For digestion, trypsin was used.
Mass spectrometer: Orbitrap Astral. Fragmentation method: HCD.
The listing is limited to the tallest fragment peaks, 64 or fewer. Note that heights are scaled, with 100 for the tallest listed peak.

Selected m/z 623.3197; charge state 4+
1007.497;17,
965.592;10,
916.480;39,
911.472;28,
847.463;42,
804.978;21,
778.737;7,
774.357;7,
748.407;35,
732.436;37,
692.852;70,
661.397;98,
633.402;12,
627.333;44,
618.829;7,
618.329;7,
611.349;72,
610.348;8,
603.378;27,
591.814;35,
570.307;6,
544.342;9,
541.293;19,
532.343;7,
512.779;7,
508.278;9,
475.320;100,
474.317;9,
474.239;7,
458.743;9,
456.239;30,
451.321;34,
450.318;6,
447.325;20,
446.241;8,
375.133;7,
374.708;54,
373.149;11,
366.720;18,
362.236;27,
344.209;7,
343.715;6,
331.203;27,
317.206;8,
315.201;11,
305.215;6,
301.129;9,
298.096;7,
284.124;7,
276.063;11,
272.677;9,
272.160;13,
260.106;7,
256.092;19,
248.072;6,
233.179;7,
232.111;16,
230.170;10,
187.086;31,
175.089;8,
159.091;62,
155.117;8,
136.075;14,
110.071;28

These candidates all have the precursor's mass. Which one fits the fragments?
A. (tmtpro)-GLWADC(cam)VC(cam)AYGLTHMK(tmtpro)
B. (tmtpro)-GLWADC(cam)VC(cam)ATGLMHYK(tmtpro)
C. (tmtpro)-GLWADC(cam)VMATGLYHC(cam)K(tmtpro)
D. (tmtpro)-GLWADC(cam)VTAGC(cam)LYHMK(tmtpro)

C
b and y ions matched to peaks: 8 for A, 8 for B, 17 for C and 8 for D.

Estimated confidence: 0.99
Matched peaks: immonium H 110.071; immonium Y 136.075; immonium W 159.091; internal C(cam)V-CO 232.111; internal DC(cam)-CO 248.072; internal C(cam)V 260.106; internal TGL 272.160; internal DC(cam) 276.063; internal HC(cam) 298.096; internal YH 301.129; whole tag 305.215; b_1 362.236; internal WAD 373.149; y_3 2+ 374.708; internal DC(cam)V 375.133; a_2 447.325; y_1 451.321; y_4 2+ 456.239; b_2 475.320; y_5 2+ 512.779; y_6 2+ 541.293; y_7 2+ 591.814; y_2 611.349; y_8-H2O 2+ 618.329; y_8-H2O 2+ M+1 618.829; y_8 2+ 627.333; a_3 633.402; b_3 661.397; y_9 2+ 692.852; b_4 732.436; y_3 748.407; b_5 847.463; y_4 911.472; b_6 1007.497